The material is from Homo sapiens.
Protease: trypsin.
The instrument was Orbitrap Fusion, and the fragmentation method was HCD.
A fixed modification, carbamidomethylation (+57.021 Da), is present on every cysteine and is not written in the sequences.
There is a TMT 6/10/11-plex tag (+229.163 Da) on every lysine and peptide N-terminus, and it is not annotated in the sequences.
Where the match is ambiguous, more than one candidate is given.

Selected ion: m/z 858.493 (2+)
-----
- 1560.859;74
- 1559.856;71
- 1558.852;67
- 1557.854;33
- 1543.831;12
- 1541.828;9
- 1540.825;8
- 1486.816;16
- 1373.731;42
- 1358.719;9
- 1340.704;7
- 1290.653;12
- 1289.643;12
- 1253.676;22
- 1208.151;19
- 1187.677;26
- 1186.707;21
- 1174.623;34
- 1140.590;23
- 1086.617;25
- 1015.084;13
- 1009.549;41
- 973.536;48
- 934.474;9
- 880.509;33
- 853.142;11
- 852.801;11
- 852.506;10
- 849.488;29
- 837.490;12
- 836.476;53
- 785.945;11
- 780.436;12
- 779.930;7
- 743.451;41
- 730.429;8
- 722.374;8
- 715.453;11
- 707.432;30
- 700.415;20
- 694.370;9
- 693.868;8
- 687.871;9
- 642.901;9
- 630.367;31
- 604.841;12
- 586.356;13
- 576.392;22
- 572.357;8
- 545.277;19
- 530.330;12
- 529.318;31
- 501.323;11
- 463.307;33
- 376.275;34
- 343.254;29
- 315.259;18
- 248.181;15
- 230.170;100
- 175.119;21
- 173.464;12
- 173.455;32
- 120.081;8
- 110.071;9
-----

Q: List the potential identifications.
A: IGETLHEMLSK
Probability correct: 0.99

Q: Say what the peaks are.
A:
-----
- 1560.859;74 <n/a>
- 1559.856;71 <n/a>
- 1558.852;67 <n/a>
- 1557.854;33 <n/a>
- 1543.831;12 <n/a>
- 1541.828;9 <n/a>
- 1540.825;8 <n/a>
- 1486.816;16 <n/a>
- 1373.731;42 <y10>
- 1358.719;9 <n/a>
- 1340.704;7 <b10>
- 1290.653;12 <n/a>
- 1289.643;12 <n/a>
- 1253.676;22 <b9>
- 1208.151;19 <n/a>
- 1187.677;26 <y8>
- 1186.707;21 <n/a>
- 1174.623;34 <n/a>
- 1140.590;23 <b8>
- 1086.617;25 <y7>
- 1015.084;13 <n/a>
- 1009.549;41 <b7>
- 973.536;48 <y6>
- 934.474;9 <n/a>
- 880.509;33 <b6>
- 853.142;11 <n/a>
- 852.801;11 <n/a>
- 852.506;10 <n/a>
- 849.488;29 <prec-H2O²⁺>
- 837.490;12 <n/a>
- 836.476;53 <y5>
- 785.945;11 <n/a>
- 780.436;12 <n/a>
- 779.930;7 <n/a>
- 743.451;41 <b5>
- 730.429;8 <n/a>
- 722.374;8 <n/a>
- 715.453;11 <a5>
- 707.432;30 <y4>
- 700.415;20 <n/a>
- 694.370;9 <n/a>
- 693.868;8 <n/a>
- 687.871;9 <n/a>
- 642.901;9 <n/a>
- 630.367;31 <b4>
- 604.841;12 <n/a>
- 586.356;13 <n/a>
- 576.392;22 <y3>
- 572.357;8 <n/a>
- 545.277;19 <n/a>
- 530.330;12 <n/a>
- 529.318;31 <b3>
- 501.323;11 <a3>
- 463.307;33 <y2>
- 376.275;34 <y1>
- 343.254;29 <b1>
- 315.259;18 <a1>
- 248.181;15 <n/a>
- 230.170;100 <cleaved tag>
- 175.119;21 <n/a>
- 173.464;12 <n/a>
- 173.455;32 <n/a>
- 120.081;8 <n/a>
- 110.071;9 <Imm-H>
-----

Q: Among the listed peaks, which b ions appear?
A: b1, b3, b4, b5, b6, b7, b8, b9 and b10.

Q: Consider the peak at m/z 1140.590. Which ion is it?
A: The peak at m/z 1140.590 is the ion b8, which here means the first 8 residues (IGETLHEM), charge 1+.

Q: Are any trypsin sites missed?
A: The peptide contains none.

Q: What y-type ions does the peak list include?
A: y1, y2, y3, y4, y5, y6, y7, y8 and y10.